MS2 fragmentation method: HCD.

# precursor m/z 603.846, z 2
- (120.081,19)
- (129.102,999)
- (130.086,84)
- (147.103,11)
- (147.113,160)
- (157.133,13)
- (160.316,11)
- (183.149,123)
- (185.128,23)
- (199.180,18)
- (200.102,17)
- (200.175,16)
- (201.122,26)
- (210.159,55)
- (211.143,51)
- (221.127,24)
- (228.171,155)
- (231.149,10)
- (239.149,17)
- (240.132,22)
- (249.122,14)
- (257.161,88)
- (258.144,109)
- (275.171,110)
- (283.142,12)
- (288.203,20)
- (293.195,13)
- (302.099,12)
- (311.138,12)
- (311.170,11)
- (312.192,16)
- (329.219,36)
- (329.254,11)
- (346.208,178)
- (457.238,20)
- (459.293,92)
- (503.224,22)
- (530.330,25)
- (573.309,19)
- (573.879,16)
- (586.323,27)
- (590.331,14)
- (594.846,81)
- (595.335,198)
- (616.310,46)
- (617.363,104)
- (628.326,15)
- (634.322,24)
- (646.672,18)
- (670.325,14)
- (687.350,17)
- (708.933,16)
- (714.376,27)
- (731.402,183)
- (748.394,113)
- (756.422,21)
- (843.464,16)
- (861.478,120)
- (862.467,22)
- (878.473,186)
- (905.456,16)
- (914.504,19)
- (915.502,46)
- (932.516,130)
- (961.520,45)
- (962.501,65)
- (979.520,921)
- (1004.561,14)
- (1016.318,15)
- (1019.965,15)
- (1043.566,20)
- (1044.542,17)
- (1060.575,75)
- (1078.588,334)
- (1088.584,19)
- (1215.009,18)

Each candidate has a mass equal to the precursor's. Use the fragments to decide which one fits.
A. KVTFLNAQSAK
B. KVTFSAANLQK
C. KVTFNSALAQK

(C)

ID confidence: secure, 99%
Ions assigned:
- 129.10: y1-H2O
- 979.52: y9
- 1078.59: y10
- 595.34: precursor-NH3 2+
- 878.47: y8
- 731.40: y7
- 346.21: y3
- 147.11: y1
- 228.17: b2
- 932.52: b9
- 861.48: b8
- 748.39: b7
- 275.17: y2
- 258.14: y2-NH3
- 617.36: y6
- 459.29: y4
- 257.16: y2-H2O
- 130.09: y1-NH3
- 594.85: precursor-H2O 2+
- 1060.58: b10
- 962.50: y9-NH3
- 210.16: b2-H2O
- 211.14: b2-NH3
- 915.50: b9-NH3
- 961.52: y9-H2O
- 329.22: b3
- 714.38: y7-NH3
- 201.12: int(VT)
- 530.33: y5
- 221.13: int(TF-CO)
- 185.13: int(AL)
- 914.50: b9-H2O
- 120.08: Imm-F
- 573.31: b5-NH3
- 200.10: int(AQ)
- 200.18: a2
- 312.19: b3-NH3
- 843.46: b8-H2O
- 590.33: b5
- 249.12: int(TF)
- 157.13: int(AL-CO)